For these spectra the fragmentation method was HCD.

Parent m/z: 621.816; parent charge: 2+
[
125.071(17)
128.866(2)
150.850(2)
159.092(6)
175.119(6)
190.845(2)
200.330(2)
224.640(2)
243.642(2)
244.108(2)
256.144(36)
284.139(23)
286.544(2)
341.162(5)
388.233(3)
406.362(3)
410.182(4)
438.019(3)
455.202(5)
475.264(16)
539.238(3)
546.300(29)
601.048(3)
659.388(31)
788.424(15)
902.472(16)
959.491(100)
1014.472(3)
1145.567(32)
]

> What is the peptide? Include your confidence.
- PWGNELASAAAR | 99%

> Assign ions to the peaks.
immonium W: 159.092
y(1): 175.119
internal WG: 244.108
a(2): 256.144
b(2): 284.139
b(3): 341.162
y(4): 388.233
b(4): 455.202
y(5): 475.264
y(6): 546.300
y(7): 659.388
y(8): 788.424
y(9): 902.472
y(10): 959.491
y(11): 1145.567